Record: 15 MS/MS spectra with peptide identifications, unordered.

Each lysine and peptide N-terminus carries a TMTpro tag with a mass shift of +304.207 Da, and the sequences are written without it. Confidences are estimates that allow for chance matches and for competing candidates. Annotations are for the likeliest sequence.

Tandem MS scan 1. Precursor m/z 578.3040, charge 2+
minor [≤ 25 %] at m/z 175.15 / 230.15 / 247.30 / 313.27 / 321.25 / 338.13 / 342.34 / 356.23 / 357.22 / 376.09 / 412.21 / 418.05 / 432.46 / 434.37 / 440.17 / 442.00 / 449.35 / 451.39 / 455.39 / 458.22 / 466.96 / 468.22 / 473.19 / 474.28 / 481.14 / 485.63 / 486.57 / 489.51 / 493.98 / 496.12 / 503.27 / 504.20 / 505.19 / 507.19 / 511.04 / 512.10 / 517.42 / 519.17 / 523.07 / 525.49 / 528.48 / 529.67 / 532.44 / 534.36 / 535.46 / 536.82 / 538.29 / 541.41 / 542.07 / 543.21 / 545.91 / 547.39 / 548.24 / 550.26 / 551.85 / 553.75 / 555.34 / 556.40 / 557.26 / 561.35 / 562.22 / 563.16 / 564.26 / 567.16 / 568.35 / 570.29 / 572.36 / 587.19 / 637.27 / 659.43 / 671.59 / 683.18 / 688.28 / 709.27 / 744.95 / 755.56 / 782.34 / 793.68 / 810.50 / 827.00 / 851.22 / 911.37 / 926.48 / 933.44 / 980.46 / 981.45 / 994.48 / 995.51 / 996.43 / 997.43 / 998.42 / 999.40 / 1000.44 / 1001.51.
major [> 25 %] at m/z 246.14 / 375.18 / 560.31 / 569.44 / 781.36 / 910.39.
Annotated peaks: 175.15 = y1 +R; 246.14 = y2 +A; 375.18 = y3 +E; 587.19 = y5 +PD; 688.28 = y6 +T; 468.22 = b1 +Y; 781.36 = b4 +TPD; 910.39 = b5 +E; 981.45 = b6 +A; 473.19 = y4-NH3; 569.44 = prec-H2O++; 376.09 = y3 isotope; 782.34 = b4 isotope; 911.37 = b5 isotope
Matches:
1) YTPDEAR	90%
Chemical formula: C44[13C]7H79N11[15N]2O17; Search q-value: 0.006; Source protein: Eukaryotic translation initiation factor 4C (eIF1A, Q9NJB4); Residues whose order the peaks leave open: P3-D4

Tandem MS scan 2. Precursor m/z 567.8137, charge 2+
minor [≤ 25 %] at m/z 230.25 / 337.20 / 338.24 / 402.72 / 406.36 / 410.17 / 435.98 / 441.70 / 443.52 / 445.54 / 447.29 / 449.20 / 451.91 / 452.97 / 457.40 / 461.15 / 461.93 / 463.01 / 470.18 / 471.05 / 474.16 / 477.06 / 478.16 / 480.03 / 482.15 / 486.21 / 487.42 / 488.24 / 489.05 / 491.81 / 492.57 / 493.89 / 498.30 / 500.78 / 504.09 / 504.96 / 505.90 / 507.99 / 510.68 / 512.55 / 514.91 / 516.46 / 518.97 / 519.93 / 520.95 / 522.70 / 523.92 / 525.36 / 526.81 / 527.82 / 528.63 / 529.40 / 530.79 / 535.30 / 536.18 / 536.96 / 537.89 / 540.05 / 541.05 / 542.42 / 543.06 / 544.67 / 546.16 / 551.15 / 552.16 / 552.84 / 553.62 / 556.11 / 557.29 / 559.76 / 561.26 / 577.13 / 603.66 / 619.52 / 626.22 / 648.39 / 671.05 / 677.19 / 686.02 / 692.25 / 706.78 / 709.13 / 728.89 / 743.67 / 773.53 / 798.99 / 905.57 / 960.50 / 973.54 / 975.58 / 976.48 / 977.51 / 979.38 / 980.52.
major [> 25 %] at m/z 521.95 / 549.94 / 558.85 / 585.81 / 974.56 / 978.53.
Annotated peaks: 449.20 = b2 +GS; 577.13 = b3 +Q; 648.39 = b4 +A; 960.50 = b7 +PSQ; 558.85 = prec-H2O++
Matches:
1) GSQAPSQR	90%
Chemical formula: C40[13C]7H80N14[15N]2O16; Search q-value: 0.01; Residues whose order the peaks leave open: G1-S2, P5-Q7

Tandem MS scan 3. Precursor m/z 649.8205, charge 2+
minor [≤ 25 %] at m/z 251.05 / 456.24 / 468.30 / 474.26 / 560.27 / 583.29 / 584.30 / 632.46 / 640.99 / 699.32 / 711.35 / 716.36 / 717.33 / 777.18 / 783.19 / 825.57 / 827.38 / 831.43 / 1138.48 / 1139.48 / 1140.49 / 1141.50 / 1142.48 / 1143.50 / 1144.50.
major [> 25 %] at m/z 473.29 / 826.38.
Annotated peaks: 473.29 = y4; 716.36 = y6 +QD; 468.30 = b1 +Y; 583.29 = b2 +D; 711.35 = b3 +Q; 826.38 = b4 +D; 456.24 = y4-NH3; 640.99 = prec-H2O++; 474.26 = y4 isotope; 584.30 = b2 isotope; 717.33 = y6 isotope; 827.38 = b4 isotope
Matches:
1) YDQDPNSR	98%
Chemical formula: C48[13C]7H84N14[15N]2O20; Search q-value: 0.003; Source protein: Protein 4.1 homolog (cora, Q9V8R9); Residues whose order the peaks leave open: P5-R8

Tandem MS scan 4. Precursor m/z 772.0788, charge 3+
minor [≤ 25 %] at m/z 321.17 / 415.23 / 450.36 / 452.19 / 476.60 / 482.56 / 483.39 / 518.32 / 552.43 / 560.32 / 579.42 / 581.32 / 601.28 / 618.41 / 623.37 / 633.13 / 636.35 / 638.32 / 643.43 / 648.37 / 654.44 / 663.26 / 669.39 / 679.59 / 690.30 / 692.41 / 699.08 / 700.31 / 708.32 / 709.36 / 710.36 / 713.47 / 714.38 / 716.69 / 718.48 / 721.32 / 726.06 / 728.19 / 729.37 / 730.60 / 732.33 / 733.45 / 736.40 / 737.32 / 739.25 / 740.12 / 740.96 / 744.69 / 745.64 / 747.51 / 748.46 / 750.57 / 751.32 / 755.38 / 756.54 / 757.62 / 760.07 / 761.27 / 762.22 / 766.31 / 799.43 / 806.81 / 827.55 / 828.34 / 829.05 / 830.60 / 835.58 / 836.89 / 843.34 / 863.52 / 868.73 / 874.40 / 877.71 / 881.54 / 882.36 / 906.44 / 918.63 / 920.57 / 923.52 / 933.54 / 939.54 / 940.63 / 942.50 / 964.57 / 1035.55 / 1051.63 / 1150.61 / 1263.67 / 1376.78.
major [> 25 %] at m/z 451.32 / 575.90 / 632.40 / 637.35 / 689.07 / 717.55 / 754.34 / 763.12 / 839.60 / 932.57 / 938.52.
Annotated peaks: 451.32 = y1 +K; 881.54 = y4 +DEW; 938.52 = y5 +G; 1051.63 = y6 +L; 736.40 = b4; 835.58 = b5 +V; 964.57 = b6 +E; 1035.55 = b7 +A; 518.32 = b7++; 1150.61 = b8 +D; 575.90 = b8++; 1263.67 = b9 +I; 632.40 = b9++; 1376.78 = b10 +L; 689.07 = b10++; 717.55 = b11++ +G; 748.46 = y3-H2O; 863.52 = y4-H2O; 920.57 = y5-H2O; 637.35 = b3 or y2; 708.32 = b11-H2O++ or a4; 839.60 = y12++ or b13++; 737.32 = b4 isotope; 882.36 = y4 isotope; 939.54 = y5 isotope
Matches:
1) M(+15.99)GQVVEADILGDEWK	99%
Chemical formula: C90[13C]14H166N20[15N]4O32S; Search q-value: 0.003; Residues whose order the peaks leave open: M1-V4, D12-W14

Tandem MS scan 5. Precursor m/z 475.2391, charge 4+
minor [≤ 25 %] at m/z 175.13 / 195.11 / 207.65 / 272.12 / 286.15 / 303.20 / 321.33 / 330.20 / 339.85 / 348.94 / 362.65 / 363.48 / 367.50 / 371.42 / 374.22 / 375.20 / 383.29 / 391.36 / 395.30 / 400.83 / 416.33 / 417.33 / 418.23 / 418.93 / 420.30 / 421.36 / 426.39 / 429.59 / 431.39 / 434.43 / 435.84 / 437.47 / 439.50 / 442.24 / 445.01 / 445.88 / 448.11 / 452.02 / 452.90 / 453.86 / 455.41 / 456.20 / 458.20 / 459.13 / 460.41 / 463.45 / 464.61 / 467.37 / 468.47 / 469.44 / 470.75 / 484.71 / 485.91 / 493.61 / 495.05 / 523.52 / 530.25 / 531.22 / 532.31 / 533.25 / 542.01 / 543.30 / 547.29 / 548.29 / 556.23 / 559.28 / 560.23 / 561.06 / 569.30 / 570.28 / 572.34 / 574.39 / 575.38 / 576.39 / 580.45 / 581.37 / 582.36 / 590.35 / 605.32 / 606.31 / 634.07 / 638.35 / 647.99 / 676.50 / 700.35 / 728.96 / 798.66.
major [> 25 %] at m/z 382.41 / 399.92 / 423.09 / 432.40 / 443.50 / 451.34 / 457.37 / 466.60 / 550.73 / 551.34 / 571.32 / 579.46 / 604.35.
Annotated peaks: 175.13 = y1 +R; 303.20 = y2 +Q; 416.33 = y3 +I; 547.29 = y4 +M; 604.35 = y5 +G; 371.42 = y6++ +H; 399.92 = y7++ +G; 457.37 = y8++ +D; 443.50 = y11+++ +ERE; 442.24 = b1 +H; 571.32 = b2 +E; 700.35 = b3 +E; 550.73 = b6++ +RED; 579.46 = b7++ +G; 647.99 = b8++ +H; 432.40 = b8+++; 451.34 = b9+++ +G; 495.05 = b10+++ +M; 575.38 = b12+++ +IQ; 543.30 = a2; 470.75 = prec-H2O++++; 548.29 = y4 isotope; 572.34 = b2 isotope; 605.32 = y5 isotope
Matches:
1) HEEREDGHGMIQR	99%
Chemical formula: C71[13C]7H125N25[15N]2O26S; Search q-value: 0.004; Source protein: Heat shock protein 27 (Hsp27, P02518); Residues whose order the peaks leave open: R4-E5

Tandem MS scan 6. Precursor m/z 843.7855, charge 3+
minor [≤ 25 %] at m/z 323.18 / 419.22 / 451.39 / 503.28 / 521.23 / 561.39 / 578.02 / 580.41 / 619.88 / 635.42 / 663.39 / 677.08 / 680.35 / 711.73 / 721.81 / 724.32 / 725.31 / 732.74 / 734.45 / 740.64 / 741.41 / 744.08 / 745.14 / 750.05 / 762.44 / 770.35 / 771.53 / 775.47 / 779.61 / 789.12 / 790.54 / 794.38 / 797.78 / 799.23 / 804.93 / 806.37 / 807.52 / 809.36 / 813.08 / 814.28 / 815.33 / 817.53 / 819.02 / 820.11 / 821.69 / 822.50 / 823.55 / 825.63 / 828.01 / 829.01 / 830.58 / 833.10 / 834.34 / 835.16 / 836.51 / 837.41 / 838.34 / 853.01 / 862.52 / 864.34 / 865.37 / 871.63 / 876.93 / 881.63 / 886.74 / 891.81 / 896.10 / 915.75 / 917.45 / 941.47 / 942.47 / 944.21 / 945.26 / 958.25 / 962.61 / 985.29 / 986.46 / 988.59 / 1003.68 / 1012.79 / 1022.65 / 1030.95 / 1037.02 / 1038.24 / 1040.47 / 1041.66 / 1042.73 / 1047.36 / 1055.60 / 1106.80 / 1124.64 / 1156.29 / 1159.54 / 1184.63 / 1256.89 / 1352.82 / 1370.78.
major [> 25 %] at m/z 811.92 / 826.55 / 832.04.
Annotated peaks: 837.41 = y7; 419.22 = y7++; 1159.54 = y10 +PPQ; 580.41 = y10++; 794.38 = y14++; 680.35 = b3 +YVI; 779.61 = b4 +V; 942.47 = b5 +Y; 1041.66 = b6 +V; 1370.78 = b9 +QSN; 838.34 = y7 isotope
Matches:
1) YVIVYVQSNPPQPPPQQDR	90%
Chemical formula: C109[13C]7H178N28[15N]2O33; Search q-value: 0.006; Source protein: Terribly reduced optic lobes, isoform BD (trol, A0ACD4DAU3); Residues whose order the peaks leave open: Y1-I3, Q7-N9, P10-Q12, P13-R19

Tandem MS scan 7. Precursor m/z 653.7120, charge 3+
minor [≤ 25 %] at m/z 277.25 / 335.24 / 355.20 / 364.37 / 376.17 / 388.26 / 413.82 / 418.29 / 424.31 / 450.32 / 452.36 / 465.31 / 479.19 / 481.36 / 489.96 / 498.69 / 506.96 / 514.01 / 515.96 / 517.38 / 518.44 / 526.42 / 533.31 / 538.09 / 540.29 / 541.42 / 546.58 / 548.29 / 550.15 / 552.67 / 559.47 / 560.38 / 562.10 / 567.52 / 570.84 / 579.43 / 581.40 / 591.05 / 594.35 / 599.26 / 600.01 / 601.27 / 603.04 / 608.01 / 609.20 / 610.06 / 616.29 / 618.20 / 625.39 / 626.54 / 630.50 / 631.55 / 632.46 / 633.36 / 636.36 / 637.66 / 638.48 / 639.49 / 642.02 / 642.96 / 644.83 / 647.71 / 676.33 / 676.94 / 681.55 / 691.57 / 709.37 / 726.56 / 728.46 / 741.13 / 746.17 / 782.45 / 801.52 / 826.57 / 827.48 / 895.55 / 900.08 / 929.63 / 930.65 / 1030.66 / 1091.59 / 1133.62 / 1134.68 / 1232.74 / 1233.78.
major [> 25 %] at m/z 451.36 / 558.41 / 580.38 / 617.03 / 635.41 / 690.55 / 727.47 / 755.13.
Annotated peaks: 451.36 = y1 +K; 580.38 = y2 +E; 727.47 = y3 +F; 364.37 = y3++; 826.57 = y4 +V; 413.82 = y4++; 517.38 = b2 +IV; 630.50 = b3 +I; 1133.62 = b8; 567.52 = b8++; 1232.74 = b9 +V; 617.03 = b9++; 690.55 = b10++ +F; 755.13 = b11++ +E; 709.37 = y3-H2O; 558.41 = b8-H2O++; 608.01 = b9-H2O++; 681.55 = b10-H2O++; 515.96 = y6++ or b7++; 452.36 = y1 isotope; 518.44 = b2 isotope; 581.40 = y2 isotope; 728.46 = y3 isotope; 827.48 = y4 isotope; 1134.68 = b8 isotope; 1233.78 = b9 isotope
Matches:
1) IVIGNQTCVFEK	99%
Chemical formula: C76[13C]14H149N17[15N]4O24S; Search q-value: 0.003; Source protein: Acetyl-CoA carboxylase, isoform A (Acc, A1Z784); Residues whose order the peaks leave open: I1-V2, G4-C8

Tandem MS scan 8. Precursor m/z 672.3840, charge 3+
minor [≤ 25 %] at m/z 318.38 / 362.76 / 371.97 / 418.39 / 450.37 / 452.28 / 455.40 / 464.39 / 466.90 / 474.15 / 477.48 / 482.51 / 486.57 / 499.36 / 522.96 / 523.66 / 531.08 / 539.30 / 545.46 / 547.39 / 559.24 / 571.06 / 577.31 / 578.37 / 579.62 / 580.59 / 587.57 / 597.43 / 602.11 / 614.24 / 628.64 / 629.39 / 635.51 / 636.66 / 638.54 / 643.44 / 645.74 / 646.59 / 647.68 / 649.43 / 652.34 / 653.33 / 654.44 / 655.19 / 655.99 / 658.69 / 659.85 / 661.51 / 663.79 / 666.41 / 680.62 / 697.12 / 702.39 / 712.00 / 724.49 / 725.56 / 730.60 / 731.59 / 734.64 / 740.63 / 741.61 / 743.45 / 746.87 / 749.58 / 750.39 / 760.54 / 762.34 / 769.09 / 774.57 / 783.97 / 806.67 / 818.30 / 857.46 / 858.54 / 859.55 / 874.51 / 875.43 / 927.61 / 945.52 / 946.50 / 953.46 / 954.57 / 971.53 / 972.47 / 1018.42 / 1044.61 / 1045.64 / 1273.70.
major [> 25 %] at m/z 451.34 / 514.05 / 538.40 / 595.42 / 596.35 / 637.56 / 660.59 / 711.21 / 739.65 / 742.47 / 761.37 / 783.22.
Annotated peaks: 451.34 = y1 +K; 538.40 = y2 +S; 595.42 = y3 +G; 742.47 = y4 +F; 857.46 = y5 +D; 971.53 = y6 +N; 486.57 = y6++; 418.39 = b1 +I; 547.39 = b2 +E; 660.59 = b3 +L; 858.54 = b5 +PT; 945.52 = b6 +S; 1044.61 = b7 +V; 522.96 = b7++; 1273.70 = b9 +ND; 637.56 = b9++; 711.21 = b10++ +F; 739.65 = b11++ +G; 783.22 = b12++ +S; 724.49 = y4-H2O; 927.61 = b6-H2O; 464.39 = b6-H2O++; 514.05 = b7-H2O++; 730.60 = b11-H2O++; 666.41 = prec-H2O+++; 452.28 = y1 isotope; 539.30 = y2 isotope; 596.35 = y3 isotope; 661.51 = b3 isotope; 743.45 = y4 isotope; 859.55 = b5 isotope; 1045.64 = b7 isotope
Matches:
1) IELPTSVNDFGSK	99%
Chemical formula: C78[13C]14H149N17[15N]4O28; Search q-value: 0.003; Source protein: Terribly reduced optic lobes, isoform BD (trol, A0ACD4DAU3); Residues whose order the peaks leave open: P4-T5

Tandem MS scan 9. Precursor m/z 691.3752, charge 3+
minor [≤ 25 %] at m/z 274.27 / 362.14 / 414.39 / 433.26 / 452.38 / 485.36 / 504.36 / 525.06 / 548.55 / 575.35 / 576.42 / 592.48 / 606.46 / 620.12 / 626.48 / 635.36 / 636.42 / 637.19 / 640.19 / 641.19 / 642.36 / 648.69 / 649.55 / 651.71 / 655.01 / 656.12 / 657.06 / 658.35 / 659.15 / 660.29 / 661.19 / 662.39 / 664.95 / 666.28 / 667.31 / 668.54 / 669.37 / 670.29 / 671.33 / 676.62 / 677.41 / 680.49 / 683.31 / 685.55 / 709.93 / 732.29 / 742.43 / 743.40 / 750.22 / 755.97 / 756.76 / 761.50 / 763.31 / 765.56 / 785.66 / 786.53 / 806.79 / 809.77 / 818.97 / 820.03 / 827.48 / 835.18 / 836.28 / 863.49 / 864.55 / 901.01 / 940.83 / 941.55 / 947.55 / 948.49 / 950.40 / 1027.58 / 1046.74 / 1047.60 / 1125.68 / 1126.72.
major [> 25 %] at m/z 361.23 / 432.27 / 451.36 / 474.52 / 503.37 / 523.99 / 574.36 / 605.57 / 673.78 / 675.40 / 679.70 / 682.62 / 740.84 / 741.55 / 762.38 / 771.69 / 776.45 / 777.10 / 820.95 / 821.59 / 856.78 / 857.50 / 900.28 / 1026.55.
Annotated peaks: 274.27 = y2 +VR; 361.23 = y3 +S; 432.27 = y4 +A; 503.37 = y5 +A; 574.36 = y6 +A; 675.40 = y7 +T; 776.45 = y8 +T; 863.49 = y9 +S; 1026.55 = y10 +Y; 1125.68 = y11 +V; 761.50 = b6; 947.55 = b7 +W; 1046.74 = b8 +V; 605.57 = b9++ +Y; 750.22 = b12++ +STT; 785.66 = b13++ +A; 820.95 = b14++ +A; 856.78 = b15++ +A; 900.28 = b16++ +S; 485.36 = y5-H2O; 658.35 = y7-NH3; 685.55 = prec-H2O+++; 362.14 = y3 isotope; 433.26 = y4 isotope; 504.36 = y5 isotope; 864.55 = y9 isotope; 948.49 = b7 isotope; 1027.58 = y10 isotope
Matches:
1) TVAGGAWVYSTTAAASVR	99%
Chemical formula: C86[13C]7H147N23[15N]2O28; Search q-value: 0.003; Source protein: Large ribosomal subunit protein eL43 (RpL37A, Q9VMU4); Residues whose order the peaks leave open: T1-A6, V17-R18

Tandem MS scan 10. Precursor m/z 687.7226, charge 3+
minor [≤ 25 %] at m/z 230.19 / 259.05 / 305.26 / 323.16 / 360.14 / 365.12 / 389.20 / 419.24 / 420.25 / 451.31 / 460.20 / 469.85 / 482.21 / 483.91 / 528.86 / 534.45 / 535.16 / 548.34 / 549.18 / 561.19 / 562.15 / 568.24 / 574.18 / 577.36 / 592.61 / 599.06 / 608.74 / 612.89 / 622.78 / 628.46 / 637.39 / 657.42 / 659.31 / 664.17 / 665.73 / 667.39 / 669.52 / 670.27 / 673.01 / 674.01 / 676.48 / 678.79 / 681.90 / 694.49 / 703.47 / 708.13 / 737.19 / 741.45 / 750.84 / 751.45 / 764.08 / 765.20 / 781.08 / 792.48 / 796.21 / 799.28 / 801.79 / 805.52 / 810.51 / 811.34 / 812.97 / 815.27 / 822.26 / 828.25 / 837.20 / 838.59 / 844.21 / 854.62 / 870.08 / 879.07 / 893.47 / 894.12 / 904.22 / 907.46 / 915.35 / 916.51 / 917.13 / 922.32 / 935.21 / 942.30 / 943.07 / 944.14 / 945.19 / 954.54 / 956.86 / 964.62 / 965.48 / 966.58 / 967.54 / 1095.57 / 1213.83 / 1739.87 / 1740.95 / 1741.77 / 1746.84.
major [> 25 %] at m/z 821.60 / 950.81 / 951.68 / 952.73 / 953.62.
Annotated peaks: 389.20 = y3 +LTR; 821.60 = y11++; 420.25 = b1 +D; 612.89 = b5++; 694.49 = b6++ +Y; 750.84 = b7++ +L; 801.79 = b8++ +T; 837.20 = b9++ +A; 893.47 = b10++ +L; 944.14 = b11++ +T; 657.42 = y6-NH3; 792.48 = b8-H2O++; 935.21 = b11-H2O++; 548.34 = y9++ or b4++; 966.58 = y8 or b3; 681.90 = prec-H2O+++
Matches:
1) DNKEEYLTALTR	99%
Chemical formula: C78[13C]14H151N19[15N]4O29; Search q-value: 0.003; Residues whose order the peaks leave open: N2-E5

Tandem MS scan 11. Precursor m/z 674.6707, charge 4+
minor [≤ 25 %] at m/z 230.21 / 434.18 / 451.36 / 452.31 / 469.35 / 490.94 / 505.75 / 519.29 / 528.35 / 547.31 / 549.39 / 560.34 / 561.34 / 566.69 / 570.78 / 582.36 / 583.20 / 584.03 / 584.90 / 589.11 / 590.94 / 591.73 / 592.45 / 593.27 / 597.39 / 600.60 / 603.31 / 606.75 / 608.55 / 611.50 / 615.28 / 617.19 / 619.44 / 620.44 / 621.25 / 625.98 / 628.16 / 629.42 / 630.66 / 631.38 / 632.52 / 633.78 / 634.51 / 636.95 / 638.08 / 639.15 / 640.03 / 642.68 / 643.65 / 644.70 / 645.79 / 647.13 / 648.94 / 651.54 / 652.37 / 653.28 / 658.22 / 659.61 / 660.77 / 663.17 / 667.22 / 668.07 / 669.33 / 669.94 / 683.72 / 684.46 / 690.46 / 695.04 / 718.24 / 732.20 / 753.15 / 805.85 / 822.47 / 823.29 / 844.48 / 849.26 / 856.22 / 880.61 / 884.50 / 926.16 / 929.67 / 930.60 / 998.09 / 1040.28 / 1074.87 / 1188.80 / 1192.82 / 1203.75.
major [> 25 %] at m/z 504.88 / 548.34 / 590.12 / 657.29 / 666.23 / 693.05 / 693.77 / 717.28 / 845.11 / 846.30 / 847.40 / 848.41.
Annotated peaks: 451.36 = y1 +K; 548.34 = y2 +P; 619.44 = y3 +A; 690.46 = y4 +A; 929.67 = y7 +PAA; 717.28 = y9++ +AK; 844.48 = y12++ +PSA; 469.35 = b3++ +KEA; 504.88 = b4++ +A; 1192.82 = b6 +PS; 884.50 = b9++ +AAK; 590.12 = b9+++; 645.79 = b11+++ +PA; 549.39 = y2 isotope
Matches:
1) KEAAPSAAKPAAAAPK	99%
Chemical formula: C97[13C]28H211N23[15N]8O32; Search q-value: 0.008; Source protein: IP17216p (RpL23a, A1A6X4); Residues whose order the peaks leave open: K1-A3, P5-S6, A8-K9, P10-A11

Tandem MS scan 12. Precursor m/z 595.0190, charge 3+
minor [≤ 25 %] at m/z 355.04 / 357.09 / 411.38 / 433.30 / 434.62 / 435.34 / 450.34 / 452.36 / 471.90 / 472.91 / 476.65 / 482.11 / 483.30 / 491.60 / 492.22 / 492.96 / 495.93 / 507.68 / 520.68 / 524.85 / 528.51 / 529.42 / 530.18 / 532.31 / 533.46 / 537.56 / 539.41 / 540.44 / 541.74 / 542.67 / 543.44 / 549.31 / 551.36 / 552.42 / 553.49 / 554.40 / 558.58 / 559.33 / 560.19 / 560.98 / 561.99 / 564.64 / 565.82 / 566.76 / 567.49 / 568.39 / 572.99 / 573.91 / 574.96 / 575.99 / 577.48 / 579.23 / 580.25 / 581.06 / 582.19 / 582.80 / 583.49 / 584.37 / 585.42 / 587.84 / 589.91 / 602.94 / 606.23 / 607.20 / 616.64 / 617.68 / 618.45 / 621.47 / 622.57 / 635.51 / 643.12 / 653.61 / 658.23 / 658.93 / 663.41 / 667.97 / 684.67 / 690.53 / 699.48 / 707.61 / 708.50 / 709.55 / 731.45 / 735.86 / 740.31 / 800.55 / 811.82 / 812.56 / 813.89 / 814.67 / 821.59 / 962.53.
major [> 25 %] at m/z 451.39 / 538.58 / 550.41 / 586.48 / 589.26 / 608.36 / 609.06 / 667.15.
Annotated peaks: 451.39 = y1 +K; 550.41 = y2 +V; 621.47 = y3 +A; 708.50 = y4 +S; 821.59 = y5 +L; 663.41 = b3 +QMV; 962.53 = b6 +GNQ; 482.11 = b6++; 538.58 = b7++ +L; 582.19 = b8++ +S; 617.68 = b9++ +A; 667.15 = b10++ +V; 572.99 = b8-H2O++; 608.36 = b9-H2O++; 589.26 = prec-H2O+++; 452.36 = y1 isotope; 551.36 = y2 isotope; 622.57 = y3 isotope; 709.55 = y4 isotope
Matches:
1) QMVGNQLSAVK	99%
Chemical formula: C65[13C]14H137N17[15N]4O22S; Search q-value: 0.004; Residues whose order the peaks leave open: Q1-V3, G4-Q6

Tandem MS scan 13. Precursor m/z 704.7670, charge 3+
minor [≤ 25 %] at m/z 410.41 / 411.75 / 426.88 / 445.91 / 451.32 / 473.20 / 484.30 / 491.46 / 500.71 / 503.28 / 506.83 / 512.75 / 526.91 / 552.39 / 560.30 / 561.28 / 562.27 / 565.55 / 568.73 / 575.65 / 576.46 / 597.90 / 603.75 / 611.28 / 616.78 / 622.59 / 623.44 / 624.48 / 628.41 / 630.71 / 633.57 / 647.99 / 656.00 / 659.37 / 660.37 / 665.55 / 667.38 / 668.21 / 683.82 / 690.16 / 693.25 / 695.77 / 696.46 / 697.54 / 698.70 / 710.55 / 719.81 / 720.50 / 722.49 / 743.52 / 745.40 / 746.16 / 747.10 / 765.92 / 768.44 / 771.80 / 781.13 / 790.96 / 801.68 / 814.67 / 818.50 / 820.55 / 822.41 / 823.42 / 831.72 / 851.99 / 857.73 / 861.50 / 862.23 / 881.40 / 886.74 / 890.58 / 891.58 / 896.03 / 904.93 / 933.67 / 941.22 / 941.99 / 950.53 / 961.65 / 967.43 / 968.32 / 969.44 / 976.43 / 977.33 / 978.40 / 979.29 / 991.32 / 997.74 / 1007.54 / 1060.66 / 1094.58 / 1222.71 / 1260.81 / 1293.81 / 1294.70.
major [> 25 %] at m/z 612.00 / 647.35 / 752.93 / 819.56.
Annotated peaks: 451.32 = y1 +K; 552.39 = y2 +T; 623.44 = y3 +A; 722.49 = y4 +V; 819.56 = y5 +P; 890.58 = y6 +A; 445.91 = y6++; 961.65 = y7 +A; 1260.81 = y10 +EAV; 426.88 = b2++ +KD; 576.46 = b5++ +EAV; 1222.71 = b6 +A; 612.00 = b6++; 1293.81 = b7 +A; 647.35 = b7++; 695.77 = b8++ +P; 745.40 = b9++ +V; 781.13 = b10++ +A; 624.48 = y3 isotope; 820.55 = y5 isotope; 891.58 = y6 isotope; 1294.70 = b7 isotope
Matches:
1) KDEAVAAPVATK	99%
Chemical formula: C76[13C]21H165N17[15N]6O27; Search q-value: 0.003; Source protein: Failed axon connections (fax, Q95RI5); Residues whose order the peaks leave open: K1-D2, E3-V5

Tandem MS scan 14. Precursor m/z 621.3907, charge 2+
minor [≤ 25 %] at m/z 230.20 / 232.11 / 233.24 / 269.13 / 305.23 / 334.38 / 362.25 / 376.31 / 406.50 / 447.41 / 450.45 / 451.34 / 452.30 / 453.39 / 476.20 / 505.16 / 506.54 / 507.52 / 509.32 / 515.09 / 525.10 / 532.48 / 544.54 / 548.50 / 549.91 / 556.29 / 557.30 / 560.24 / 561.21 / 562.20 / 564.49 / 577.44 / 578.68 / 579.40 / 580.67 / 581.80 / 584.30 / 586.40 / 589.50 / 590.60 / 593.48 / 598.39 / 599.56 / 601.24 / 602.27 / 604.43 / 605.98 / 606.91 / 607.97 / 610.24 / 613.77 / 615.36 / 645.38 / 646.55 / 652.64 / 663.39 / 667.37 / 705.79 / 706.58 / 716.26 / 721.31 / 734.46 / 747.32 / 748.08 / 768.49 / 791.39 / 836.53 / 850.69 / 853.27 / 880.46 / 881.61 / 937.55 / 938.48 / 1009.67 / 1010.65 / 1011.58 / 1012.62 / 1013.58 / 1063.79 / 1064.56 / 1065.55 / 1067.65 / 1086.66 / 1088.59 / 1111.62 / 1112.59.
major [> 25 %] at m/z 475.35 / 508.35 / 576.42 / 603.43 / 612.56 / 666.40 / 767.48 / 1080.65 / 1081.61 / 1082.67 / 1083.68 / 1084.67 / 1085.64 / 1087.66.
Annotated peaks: 451.34 = y1 +K; 508.35 = y2 +G; 579.40 = y3 +A; 666.40 = y4 +S; 767.48 = y5 +T; 880.46 = y6 +L; 362.25 = b1 +G; 475.35 = b2 +L; 576.42 = b3 +T; 663.39 = b4 +S; 734.46 = b5 +A; 791.39 = b6 +G; 645.38 = b4-H2O; 447.41 = a2; 612.56 = prec-H2O++; 476.20 = b2 isotope; 509.32 = y2 isotope; 577.44 = b3 isotope; 646.55 = b4-H2O isotope; 667.37 = y4 isotope; 768.49 = y5 isotope; 881.61 = y6 isotope
Matches:
1) GLTSAGK	98%
Chemical formula: C42[13C]14H98N10[15N]4O16; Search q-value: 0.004; Source protein: Large ribosomal subunit protein eL15 (RpL15, O17445); Residues whose order the peaks leave open: none

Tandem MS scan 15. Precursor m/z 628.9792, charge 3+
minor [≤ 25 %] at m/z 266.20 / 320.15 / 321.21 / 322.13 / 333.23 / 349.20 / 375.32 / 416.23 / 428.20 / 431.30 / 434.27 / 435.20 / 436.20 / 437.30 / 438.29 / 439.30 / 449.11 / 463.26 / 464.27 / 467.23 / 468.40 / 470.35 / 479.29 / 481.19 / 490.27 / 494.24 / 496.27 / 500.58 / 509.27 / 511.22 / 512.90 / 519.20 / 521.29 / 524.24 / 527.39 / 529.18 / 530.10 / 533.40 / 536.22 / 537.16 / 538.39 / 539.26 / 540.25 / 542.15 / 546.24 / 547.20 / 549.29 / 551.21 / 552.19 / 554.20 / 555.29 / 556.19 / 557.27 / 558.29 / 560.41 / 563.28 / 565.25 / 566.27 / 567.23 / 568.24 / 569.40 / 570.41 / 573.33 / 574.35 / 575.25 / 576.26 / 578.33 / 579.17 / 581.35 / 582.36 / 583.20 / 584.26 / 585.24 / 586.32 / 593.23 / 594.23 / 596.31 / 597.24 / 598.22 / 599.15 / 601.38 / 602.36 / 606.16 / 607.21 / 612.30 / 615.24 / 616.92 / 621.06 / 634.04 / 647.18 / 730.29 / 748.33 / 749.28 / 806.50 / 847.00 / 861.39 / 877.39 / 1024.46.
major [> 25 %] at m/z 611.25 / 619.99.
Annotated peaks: 490.27 = y4; 748.33 = y6 +EE; 861.39 = y7 +L; 563.28 = b2 +EE; 877.39 = b5 +AQD; 512.90 = b6++ +F; 569.40 = b7++ +L; 601.38 = y5-H2O; 749.28 = y6 isotope
Matches:
1) EEAQDFLEEDTVR	90%
Chemical formula: C74[13C]7H126N18[15N]2O31; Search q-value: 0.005; Residues whose order the peaks leave open: E1-E2, A3-D5, D10-R13

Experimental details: This sample is of Drosophila melanogaster origin. Conditions of this sample: material: larval brain; extract: streptavidin pull-down of biotinylated proteins. Digest: trypsin. Spectra were acquired by CID fragmentation; the instrument was Orbitrap Fusion Lumos. Fragment masses are of low resolution, good to about 0.5 m/z.